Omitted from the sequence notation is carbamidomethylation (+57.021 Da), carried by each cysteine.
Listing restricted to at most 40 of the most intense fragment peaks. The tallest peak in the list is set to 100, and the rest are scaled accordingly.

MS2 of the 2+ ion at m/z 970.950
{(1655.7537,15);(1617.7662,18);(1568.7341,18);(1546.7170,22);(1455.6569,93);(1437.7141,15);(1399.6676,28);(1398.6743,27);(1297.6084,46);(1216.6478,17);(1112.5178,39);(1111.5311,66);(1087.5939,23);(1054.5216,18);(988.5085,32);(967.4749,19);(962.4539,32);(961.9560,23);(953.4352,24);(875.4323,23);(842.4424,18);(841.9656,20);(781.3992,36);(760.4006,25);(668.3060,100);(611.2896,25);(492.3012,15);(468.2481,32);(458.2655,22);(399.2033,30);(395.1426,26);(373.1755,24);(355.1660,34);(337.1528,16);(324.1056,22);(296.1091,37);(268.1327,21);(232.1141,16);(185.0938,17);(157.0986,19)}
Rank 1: CYASDQEVLDMHGFLR
Assignment confidence: 90%
Could also be: -
Modifications: only the fixed ones | Explained intensity: 27% | Bond coverage: 8 of 15 | Source protein: Protein PML (PML, P29590) | Residues: 338-353 | Species: Homo sapiens | Neutral mass: 1939.885 Da | Order taken from the database: C1-Y2, S4-Q6, M11-H12, G13-R16
Labelled peaks:
296.11 a2
324.11 b2
395.14 b3
492.30 y4
760.40 y6
875.43 y7
961.96 precursor-H2O²⁺
962.45 precursor-H2O²⁺ isotope
988.51 y8
1087.59 y9
1216.65 y10
1546.72 y13
1617.77 y14

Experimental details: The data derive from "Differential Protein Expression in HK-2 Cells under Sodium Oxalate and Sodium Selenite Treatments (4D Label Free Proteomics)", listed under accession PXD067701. This one is from Homo sapiens. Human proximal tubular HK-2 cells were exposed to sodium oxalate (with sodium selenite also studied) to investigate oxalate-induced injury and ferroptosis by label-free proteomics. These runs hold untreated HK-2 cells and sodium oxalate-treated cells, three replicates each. Sample conditions: strain: HK-2; material: cells; treatment: sodium oxalate. Protease for the digest: trypsin. MS/MS on Q Exactive, fragmentation by HCD.